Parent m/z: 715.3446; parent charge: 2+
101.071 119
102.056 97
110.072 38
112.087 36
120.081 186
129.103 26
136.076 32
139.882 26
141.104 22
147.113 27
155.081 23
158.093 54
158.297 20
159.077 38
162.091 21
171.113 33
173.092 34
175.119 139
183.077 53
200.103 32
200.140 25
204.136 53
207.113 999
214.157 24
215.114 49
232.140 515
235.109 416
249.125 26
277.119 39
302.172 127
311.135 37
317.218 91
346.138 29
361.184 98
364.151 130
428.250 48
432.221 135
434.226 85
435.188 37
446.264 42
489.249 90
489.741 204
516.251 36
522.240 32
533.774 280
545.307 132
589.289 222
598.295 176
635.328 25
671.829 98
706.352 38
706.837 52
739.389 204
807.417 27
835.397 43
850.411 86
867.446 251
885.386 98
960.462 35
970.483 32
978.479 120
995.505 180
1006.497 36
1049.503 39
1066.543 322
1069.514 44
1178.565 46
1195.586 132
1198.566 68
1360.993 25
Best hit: SFEAQQH[+57.0215]LAEGR - good
PTMs: carbamidomethylation on H7; Chemical formula: C60H92N20O21; Theoretical neutral mass: 1428.6746 Da; Intensity explained: 83%; Backbone bonds with an ion: 11 of 11; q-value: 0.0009; Measured neutral mass: 1428.675 Da; Order not fixed by the main ion series: none
Matched peaks:
207.11,a2
232.14,y2
235.11,b2
1066.54,y9
533.77,y9++
867.45,y7
589.29,y10-H2O++
489.74,y8-NH3++
739.39,y6
120.08,immonium F
995.51,y8
598.30,y10++
175.12,y1
432.22,y4
545.31,y5
1195.59,y10
364.15,b3
978.48,y8-NH3
101.07,immonium Q
885.39,b7
361.18,y3
671.83,y11++
102.06,immonium E
489.25,y8-H2O++
850.41,y7-NH3
434.23,y7++
158.09,y1-NH3
706.84,precursor-NH3++
215.11,y2-NH3
1178.57,y10-NH3
1069.51,b9
277.12,FE internal
110.07,immonium H
435.19,b4
112.09,immonium R-NH3
522.24,AQQH[+57.0215] internal
200.10,AQ internal
346.14,b3-H2O
249.13,FE-CO internal

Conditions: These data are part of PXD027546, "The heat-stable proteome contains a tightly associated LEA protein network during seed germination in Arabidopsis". Derived from Arabidopsis thaliana. Sample details: strain: Col-0; genotype: wild type; extract: heat-stable protein fraction. Digested with trypsin. The mass spectrometer used was Q Exactive HF, with HCD as the fragmentation method.